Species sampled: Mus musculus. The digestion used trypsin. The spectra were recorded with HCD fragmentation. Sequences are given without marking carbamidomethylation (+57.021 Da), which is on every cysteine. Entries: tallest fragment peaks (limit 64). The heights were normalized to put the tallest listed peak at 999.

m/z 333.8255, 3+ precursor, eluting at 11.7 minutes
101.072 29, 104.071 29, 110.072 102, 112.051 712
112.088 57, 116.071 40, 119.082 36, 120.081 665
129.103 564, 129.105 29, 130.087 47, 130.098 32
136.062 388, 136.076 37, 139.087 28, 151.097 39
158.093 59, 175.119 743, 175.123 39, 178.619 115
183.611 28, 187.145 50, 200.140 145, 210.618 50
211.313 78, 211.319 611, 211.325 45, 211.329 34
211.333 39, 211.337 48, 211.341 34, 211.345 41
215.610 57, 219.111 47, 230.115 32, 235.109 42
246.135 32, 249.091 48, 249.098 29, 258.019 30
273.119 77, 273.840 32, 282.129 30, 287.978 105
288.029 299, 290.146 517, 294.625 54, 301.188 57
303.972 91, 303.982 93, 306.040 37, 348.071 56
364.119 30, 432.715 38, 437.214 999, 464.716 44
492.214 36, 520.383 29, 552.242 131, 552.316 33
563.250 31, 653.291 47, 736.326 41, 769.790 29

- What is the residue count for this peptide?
  8 residues in total.

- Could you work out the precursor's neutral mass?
  The neutral mass is 998.455 Da, from (m/z − 1.00728) × 3.

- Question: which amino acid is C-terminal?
  The residue is arginine (R).

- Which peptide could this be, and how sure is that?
  AKM(ox)TDFDR - secure, 99%

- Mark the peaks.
  437.21 y3+
175.12 y1+
120.08 immonium F
290.15 y2+
200.14 b2+
552.24 y4+
273.12 y2-NH3+
158.09 y1-NH3+
215.61 b4-H2O++
112.09 immonium R-NH3
249.09 internal M(ox)T
653.29 y5+
219.11 y3++
464.72 y7++
736.33 y6-CH4SO+
432.72 y7-CH4SO++
492.21 internal KM(ox)TD
563.25 b5+
282.13 b5++
364.12 internal M(ox)TD

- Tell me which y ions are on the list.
  y1, y2, y3, y4, y5 and y7.

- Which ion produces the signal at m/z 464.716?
  The peak at m/z 464.716 belongs to y7++, i.e. the last 7 residues (KMTDFDR), charge 2+.

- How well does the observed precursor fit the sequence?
  The calculated value is m/z 333.8237, and the resulting error is +5.5 ppm.